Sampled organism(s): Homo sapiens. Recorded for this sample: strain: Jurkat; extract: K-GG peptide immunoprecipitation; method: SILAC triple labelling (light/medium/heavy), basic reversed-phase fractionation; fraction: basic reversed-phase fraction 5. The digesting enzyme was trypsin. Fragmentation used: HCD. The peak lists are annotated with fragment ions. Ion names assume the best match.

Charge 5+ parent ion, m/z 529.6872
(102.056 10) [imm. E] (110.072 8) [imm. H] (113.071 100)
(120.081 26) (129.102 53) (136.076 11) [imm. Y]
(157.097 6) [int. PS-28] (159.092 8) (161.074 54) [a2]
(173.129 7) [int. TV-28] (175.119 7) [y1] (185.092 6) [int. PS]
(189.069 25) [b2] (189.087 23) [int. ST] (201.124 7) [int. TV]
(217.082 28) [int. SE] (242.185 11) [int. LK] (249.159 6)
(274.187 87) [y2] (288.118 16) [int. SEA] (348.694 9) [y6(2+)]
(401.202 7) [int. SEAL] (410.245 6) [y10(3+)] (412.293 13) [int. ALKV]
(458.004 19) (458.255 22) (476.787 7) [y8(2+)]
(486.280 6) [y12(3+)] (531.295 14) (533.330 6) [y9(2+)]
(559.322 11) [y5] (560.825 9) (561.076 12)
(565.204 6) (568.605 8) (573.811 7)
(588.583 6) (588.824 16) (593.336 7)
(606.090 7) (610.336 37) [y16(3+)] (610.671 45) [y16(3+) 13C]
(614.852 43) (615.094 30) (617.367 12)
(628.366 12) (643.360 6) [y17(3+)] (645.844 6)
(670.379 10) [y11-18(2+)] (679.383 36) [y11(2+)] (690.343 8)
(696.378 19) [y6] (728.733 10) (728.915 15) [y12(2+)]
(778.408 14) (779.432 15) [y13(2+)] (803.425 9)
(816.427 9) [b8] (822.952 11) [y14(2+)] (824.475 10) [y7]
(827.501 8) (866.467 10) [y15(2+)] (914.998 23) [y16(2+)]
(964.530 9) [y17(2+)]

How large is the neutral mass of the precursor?
Neutral mass: 2643.400 Da; formula: (m/z − 1.00728) × 5.

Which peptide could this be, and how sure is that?
GMSEALKVPSSTVEYLKKHGIDVR
Confidence: very strong, 99%

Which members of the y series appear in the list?
y1, y2, y5, y6, y7, y8, y9, y10, y11, y12, y13, y14, y15, y16 and y17.